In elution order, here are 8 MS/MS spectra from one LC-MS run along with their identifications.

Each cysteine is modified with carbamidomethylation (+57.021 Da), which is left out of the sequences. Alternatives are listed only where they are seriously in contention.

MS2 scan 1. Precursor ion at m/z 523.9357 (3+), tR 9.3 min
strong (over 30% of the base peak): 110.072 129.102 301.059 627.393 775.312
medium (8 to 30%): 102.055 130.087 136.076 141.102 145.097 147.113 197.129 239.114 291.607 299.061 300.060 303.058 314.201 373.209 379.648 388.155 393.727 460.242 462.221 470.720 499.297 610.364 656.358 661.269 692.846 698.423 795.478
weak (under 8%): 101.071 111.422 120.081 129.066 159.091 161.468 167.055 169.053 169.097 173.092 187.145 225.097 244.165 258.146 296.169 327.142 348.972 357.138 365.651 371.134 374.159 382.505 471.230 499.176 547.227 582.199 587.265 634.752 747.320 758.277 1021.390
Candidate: TRECNNPAPLRGGK
Match confidence: fairly confident
Alternative assignments: none
Molecular formula: C63H108N24O21S | Bonds covered: 6 of 13 | Order taken from the database: T1-C4, P9-G13
Peak annotations: {"147.113": "y1", "627.393": "y6", "314.201": "y6^2", "698.423": "y7", "795.478": "y8", "547.227": "b4", "661.269": "b5", "775.312": "b6", "388.155": "b6^2", "129.102": "y1-H2O", "130.087": "y1-NH3", "610.364": "y6-NH3", "758.277": "b6-NH3", "379.648": "b6-NH3^2", "747.320": "a6", "102.055": "imm. E"}

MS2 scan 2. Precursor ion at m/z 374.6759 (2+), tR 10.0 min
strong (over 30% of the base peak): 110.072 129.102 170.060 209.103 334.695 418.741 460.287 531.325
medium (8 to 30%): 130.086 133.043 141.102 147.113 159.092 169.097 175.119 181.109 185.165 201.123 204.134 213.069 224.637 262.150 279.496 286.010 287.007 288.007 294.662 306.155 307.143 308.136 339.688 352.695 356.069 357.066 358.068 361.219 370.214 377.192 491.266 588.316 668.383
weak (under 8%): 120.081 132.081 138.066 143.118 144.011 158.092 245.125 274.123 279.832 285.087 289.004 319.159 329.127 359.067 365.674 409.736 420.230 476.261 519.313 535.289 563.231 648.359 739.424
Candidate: KGEDDGK
Match confidence: fairly confident
Alternative assignments: none
Molecular formula: C29H49N9O14 | Bonds covered: 4 of 6 | Order taken from the database: K1-G2, E3-D4
Peak annotations: {"147.113": "y1", "204.134": "y2", "319.159": "y3", "563.231": "y5", "129.102": "y1-H2O", "130.086": "y1-NH3", "169.097": "b2-NH3", "365.674": "p-H2O^2"}

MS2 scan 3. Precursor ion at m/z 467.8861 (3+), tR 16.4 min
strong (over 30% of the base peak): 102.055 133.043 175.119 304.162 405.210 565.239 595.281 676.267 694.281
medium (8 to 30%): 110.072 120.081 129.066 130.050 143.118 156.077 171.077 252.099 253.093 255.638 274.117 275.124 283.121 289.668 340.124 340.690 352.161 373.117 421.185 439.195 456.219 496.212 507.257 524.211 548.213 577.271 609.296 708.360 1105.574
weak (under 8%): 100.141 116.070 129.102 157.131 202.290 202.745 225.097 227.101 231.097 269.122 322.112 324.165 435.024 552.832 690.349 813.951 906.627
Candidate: VDHSVGLECTER
Match confidence: confident
Alternative assignments: none
Molecular formula: C56H92N18O22S | Bonds covered: 8 of 11 | Order taken from the database: V1-H3, V5-G6
Peak annotations: {"175.119": "y1", "304.162": "y2", "405.210": "y3", "565.239": "y4", "283.121": "y4^2", "694.281": "y5", "352.161": "b3", "439.195": "b4", "595.281": "b6", "708.360": "b7", "548.213": "y4-NH3", "274.117": "y4-H2O^2", "676.267": "y5-H2O", "421.185": "b4-H2O", "577.271": "b6-H2O", "690.349": "b7-H2O", "324.165": "a3", "225.097": "internal HS", "231.097": "internal TE", "253.093": "internal DH", "322.112": "internal DHS-H2O", "340.124": "internal DHS", "102.055": "imm. E", "110.072": "imm. H", "133.043": "imm. C(cam)"}

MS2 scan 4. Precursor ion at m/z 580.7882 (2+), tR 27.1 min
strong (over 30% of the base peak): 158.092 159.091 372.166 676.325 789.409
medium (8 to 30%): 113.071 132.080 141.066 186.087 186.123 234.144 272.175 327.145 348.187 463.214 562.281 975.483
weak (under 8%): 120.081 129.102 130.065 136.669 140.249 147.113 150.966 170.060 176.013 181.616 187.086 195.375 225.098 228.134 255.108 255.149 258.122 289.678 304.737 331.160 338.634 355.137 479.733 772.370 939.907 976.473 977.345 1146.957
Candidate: NAWLNVDNSK
Match confidence: confident
Alternative assignments: none
Molecular formula: C50H77N15O17 | Bonds covered: 8 of 9 | Order taken from the database: N1-A2
Peak annotations: {"147.113": "y1", "234.144": "y2", "348.187": "y3", "463.214": "y4", "562.281": "y5", "676.325": "y6", "789.409": "y7", "975.483": "y8", "186.087": "b2", "372.166": "b3", "129.102": "y1-H2O", "331.160": "y3-NH3", "479.733": "y8-NH3^2", "355.137": "b3-NH3", "158.092": "a2", "228.134": "internal LN", "258.122": "internal AW", "159.091": "imm. W"}

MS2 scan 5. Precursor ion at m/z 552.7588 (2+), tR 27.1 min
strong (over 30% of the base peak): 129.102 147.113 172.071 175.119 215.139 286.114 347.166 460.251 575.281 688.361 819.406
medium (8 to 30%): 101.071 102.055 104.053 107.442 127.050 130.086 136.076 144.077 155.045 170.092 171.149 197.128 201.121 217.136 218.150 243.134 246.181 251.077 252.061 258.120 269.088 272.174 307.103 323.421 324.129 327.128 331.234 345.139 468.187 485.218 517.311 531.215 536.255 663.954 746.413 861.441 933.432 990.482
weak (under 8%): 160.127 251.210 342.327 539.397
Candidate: NGNMLDIGDR
Match confidence: confident
Alternative assignments: none
Molecular formula: C43H73N15O17S | Bonds covered: 8 of 9 | Order taken from the database: G8-D9
Peak annotations: {"175.119": "y1", "347.166": "y3", "460.251": "y4", "575.281": "y5", "688.361": "y6", "819.406": "y7", "933.432": "y8", "990.482": "y9", "172.071": "b2", "286.114": "b3", "155.045": "b2-NH3", "269.088": "b3-NH3", "144.077": "a2", "258.120": "a3", "104.053": "imm. M"}

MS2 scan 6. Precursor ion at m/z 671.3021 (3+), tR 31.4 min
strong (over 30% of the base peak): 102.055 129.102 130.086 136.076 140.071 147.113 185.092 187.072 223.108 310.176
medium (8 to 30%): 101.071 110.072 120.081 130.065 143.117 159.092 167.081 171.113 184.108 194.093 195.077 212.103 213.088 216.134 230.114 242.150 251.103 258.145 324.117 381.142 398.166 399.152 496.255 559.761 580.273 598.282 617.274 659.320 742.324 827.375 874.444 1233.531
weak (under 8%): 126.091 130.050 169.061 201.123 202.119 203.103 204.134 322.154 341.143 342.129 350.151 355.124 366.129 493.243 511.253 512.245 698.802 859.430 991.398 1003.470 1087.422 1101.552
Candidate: QTEGLSYDDESKYWYK
Match confidence: confident
Alternative assignments: none
Molecular formula: C91H126N20O32 | Bonds covered: 11 of 15 | Order taken from the database: Q1-T2, G4-L5, D9-E10, S11-K12
Peak annotations: {"147.113": "y1", "310.176": "y2", "496.255": "y3", "659.320": "y4", "874.444": "y6", "559.761": "y8^2", "1233.531": "y9", "617.274": "y9^2", "698.802": "y10^2", "742.324": "y11^2", "827.375": "y13^2", "230.114": "b2", "129.102": "y1-H2O", "130.086": "y1-NH3", "493.243": "y7-H2O^2", "212.103": "b2-H2O", "213.088": "b2-NH3", "341.143": "b3-H2O", "342.129": "b3-NH3", "398.166": "b4-H2O", "399.152": "b4-NH3", "511.253": "b5-H2O", "598.282": "b6-H2O", "991.398": "b9-H2O", "101.071": "a1", "202.119": "a2", "143.117": "internal GL-CO", "169.061": "internal EG-H2O", "171.113": "internal GL", "187.072": "internal EG", "201.123": "internal LS", "216.134": "internal SK", "223.108": "internal SY-CO", "251.103": "internal SY", "258.145": "internal GLS", "322.154": "internal YW-CO", "350.151": "internal YW", "366.129": "internal SYD", "102.055": "imm. E", "136.076": "imm. Y", "159.092": "imm. W"}

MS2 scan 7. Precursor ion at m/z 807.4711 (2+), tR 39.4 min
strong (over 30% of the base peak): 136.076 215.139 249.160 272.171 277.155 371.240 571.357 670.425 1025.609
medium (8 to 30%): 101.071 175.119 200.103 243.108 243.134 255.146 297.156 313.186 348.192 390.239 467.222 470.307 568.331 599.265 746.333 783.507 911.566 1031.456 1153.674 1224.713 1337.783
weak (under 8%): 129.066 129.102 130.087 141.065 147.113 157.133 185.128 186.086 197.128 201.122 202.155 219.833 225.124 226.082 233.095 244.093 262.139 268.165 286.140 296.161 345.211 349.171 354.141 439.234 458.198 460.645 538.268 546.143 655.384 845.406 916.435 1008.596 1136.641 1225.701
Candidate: LYLAQNQIVTVVPR
Match confidence: confident
Alternative assignments: none
Molecular formula: C74H124N20O20 | Bonds covered: 12 of 13 | Order taken from the database: L1-Y2
Peak annotations: {"175.119": "y1", "272.171": "y2", "371.240": "y3", "470.307": "y4", "571.357": "y5", "670.425": "y6", "783.507": "y7", "911.566": "y8", "1025.609": "y9", "1153.674": "y10", "1224.713": "y11", "1337.783": "y12", "277.155": "b2", "390.239": "b3", "255.146": "y2-NH3", "1136.641": "y10-NH3", "568.331": "y10-H2O^2", "1225.701": "b11-H2O", "249.160": "a2", "157.133": "internal LA-CO", "185.128": "internal LA", "197.128": "internal VP", "200.103": "internal AQ", "201.122": "internal VT", "243.108": "internal QN", "313.186": "internal LAQ", "348.192": "internal YLA", "101.071": "imm. Q", "136.076": "imm. Y"}
Likely interfering peptide: ELANGVDAVFSYSDK (2+), giving y1 147.113, b2 243.134, y2 262.139, y3 349.171, y5 599.265, y6 746.333, y7 845.406, y8 916.435

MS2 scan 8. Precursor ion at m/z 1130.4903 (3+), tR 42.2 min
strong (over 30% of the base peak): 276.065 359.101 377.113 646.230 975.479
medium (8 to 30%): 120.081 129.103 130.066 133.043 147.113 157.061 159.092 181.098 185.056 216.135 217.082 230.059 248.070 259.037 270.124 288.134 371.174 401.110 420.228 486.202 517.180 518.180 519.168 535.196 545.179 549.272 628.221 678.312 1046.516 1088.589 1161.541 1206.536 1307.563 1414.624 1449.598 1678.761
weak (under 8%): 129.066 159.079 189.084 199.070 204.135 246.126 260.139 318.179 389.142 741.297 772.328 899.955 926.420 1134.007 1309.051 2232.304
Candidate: CDTWTINSFADGESKIDCQDAPTVEECIK
Match confidence: fairly confident
Alternative assignments: none
Molecular formula: C141H217N37O54S3 | Bonds covered: 10 of 28 | Order taken from the database: C1-D2, W4-S8, F9-Q19, P22-V24, C27-I28
Peak annotations: {"147.113": "y1", "420.228": "y3", "549.272": "y4", "678.312": "y5", "975.479": "y8", "1046.516": "y9", "1161.541": "y10", "1206.536": "y21^2", "276.065": "b2", "377.113": "b3", "129.103": "y1-H2O", "359.101": "b3-H2O", "545.179": "b4-H2O", "646.230": "b5-H2O", "133.043": "a1", "248.070": "a2", "199.070": "internal DT-H2O", "216.135": "internal SK", "217.082": "internal DT", "260.139": "internal TW-CO", "270.124": "internal TW-H2O", "288.134": "internal TW", "120.081": "imm. F", "159.092": "imm. W"}

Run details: Taxonomy: Salmo salar. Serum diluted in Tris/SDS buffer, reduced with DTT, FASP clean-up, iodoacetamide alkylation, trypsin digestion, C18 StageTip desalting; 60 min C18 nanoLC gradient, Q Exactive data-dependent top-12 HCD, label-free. Recorded for this sample: material: blood serum. The protease here was trypsin. Recorded with HCD fragmentation (instrument: Q Exactive).